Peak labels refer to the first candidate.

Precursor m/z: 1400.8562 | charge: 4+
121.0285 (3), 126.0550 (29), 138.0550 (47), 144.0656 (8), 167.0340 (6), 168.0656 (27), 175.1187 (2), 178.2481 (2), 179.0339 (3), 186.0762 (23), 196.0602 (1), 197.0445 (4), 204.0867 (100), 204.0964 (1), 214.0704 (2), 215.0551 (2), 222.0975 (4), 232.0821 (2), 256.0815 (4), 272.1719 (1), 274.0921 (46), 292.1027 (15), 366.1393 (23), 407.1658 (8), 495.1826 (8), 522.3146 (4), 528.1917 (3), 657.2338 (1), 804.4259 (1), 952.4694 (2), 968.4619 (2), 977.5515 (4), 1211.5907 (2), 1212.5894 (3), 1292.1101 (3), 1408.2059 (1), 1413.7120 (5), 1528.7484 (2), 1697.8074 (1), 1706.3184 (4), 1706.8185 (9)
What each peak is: no assignments
Proposed sequence: no peptide assigned
Observed mass: 5599.396 Da

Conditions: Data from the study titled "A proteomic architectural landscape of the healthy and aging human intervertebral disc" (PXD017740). The biological source of the sample is Homo sapiens. The digest was prepared with trypsin. MS instrument: Orbitrap Fusion Lumos | fragmentation: HCD.